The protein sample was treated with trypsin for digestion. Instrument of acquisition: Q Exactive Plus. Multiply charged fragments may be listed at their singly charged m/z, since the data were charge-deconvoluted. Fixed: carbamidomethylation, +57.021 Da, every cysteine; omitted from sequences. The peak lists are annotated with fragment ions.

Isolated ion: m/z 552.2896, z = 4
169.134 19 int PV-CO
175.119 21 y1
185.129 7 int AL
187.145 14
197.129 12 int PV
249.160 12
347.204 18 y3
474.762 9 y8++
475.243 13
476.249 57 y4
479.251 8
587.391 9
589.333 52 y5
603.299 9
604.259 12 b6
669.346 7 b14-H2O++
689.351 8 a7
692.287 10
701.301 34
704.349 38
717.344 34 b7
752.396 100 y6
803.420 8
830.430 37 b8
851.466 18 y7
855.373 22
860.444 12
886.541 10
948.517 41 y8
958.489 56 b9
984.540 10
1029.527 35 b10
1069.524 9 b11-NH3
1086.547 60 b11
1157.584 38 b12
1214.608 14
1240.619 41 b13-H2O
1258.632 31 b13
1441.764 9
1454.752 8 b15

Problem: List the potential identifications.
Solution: SNHHGALLQAGATPVYLETAR
Certainty: 99%

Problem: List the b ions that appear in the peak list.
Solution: b6, b7, b8, b9, b10, b11, b12, b13 and b15.

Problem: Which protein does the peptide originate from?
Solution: ornithine decarboxylase (speF, A0A7H8UJ80), residues 226 to 246; number of other genes with the same peptide: 5.

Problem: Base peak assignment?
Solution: That peak, m/z 752.396, is y6: the last 6 residues (YLETAR), charge 1+.